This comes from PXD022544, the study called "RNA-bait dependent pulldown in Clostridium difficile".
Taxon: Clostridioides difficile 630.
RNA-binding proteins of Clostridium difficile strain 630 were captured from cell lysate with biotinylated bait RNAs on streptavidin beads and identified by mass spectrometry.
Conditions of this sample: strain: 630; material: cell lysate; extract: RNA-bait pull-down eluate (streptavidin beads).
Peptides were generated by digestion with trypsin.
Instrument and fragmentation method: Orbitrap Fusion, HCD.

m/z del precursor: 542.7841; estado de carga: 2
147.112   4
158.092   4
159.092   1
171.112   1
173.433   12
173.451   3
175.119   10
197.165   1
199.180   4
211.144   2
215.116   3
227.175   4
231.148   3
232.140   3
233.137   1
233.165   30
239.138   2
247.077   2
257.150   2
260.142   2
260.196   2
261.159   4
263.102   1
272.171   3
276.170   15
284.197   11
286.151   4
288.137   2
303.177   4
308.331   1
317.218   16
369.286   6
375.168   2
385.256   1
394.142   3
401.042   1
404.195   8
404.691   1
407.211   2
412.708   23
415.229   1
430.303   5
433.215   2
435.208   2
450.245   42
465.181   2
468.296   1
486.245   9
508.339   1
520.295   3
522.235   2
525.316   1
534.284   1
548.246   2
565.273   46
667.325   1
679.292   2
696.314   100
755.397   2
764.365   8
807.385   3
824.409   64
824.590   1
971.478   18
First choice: IFKMDFAGR (confidence 0.99)
Mods: none
Share of listed intensity explained: 79%
Cleavages seen: 8 of 8
From protein: Polyribonucleotide nucleotidyltransferase (pnp, Q18BI4)
Observed mass: 1083.554 Da
Marked peaks: y1-NH3 at 158.092; y1 at 175.119; y2-NH3 at 215.116; y2 at 232.140; a2 at 233.165; internal MD at 247.077; internal KM at 260.142; b2 at 261.159; internal DF at 263.102; internal FK at 276.170; y3-NH3 at 286.151; y3 at 303.177; internal KMD at 375.168; internal MDF at 394.142; y7-NH3 2+ at 404.195; internal FKM at 407.211; y7 2+ at 412.708; y4-NH3 at 433.215; y4 at 450.245; internal MDFA at 465.181; y8 2+ at 486.245; b4 at 520.295; internal FKMD at 522.235; y5-NH3 at 548.246; y5 at 565.273; y6-NH3 at 679.292; y6 at 696.314; y7-NH3 at 807.385; y7 at 824.409; y8 at 971.478